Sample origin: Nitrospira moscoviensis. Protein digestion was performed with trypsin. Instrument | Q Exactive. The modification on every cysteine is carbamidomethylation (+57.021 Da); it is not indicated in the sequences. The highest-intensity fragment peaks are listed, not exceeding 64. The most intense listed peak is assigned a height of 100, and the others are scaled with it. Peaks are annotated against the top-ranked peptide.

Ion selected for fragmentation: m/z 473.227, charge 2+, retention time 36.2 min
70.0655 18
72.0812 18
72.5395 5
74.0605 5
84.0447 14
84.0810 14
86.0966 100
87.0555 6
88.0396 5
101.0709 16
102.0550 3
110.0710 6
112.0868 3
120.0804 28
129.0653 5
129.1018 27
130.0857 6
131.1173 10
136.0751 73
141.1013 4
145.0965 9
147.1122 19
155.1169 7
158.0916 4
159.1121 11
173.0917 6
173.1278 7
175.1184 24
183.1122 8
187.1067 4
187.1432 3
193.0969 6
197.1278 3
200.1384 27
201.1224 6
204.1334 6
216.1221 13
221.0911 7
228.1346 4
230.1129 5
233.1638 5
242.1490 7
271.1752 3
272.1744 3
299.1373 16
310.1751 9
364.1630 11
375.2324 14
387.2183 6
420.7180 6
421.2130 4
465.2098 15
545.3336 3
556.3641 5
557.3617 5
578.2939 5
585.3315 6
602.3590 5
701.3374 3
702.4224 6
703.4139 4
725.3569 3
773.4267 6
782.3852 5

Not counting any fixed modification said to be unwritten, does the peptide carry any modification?
No.

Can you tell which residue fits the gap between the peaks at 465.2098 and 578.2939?
The interval measures 113.0841 and matches leucine or isoleucine (L/I), residue mass 113.0841.

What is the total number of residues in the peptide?
8 residues in total.

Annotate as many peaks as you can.
147.1122 = y1; 204.1334 = y2; 364.1630 = y3; 465.2098 = y4; 578.2939 = y5; 725.3569 = y6; 782.3852 = y7; 221.0911 = b2; 129.1018 = y1-H2O; 130.0857 = y1-NH3; 187.1067 = y2-NH3; 193.0969 = a2; 74.0605 = imm. T; 84.0810 = imm. K-NH3; 86.0966 = imm. L/I; 120.0804 = imm. F; 136.0751 = imm. Y

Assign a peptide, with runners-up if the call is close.
YGFITCGK, probability 99%